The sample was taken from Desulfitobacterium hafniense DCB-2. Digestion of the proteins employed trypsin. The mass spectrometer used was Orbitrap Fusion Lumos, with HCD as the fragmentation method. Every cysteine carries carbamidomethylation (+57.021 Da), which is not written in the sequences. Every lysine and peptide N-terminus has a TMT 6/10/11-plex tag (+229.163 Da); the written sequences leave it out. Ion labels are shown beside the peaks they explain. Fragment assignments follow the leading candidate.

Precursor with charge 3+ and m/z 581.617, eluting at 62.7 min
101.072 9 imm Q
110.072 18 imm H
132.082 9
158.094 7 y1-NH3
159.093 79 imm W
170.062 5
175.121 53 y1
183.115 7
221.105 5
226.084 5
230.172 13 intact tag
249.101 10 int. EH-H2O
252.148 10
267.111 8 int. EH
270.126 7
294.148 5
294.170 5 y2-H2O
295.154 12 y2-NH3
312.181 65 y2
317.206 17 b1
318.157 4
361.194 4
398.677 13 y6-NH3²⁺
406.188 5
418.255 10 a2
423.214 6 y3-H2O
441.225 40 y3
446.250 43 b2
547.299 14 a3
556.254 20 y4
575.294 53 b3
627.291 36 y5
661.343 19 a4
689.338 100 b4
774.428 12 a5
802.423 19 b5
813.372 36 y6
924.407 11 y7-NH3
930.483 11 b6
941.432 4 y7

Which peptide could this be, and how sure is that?
SEENLQWADEHR - 0.99

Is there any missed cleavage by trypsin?
None present.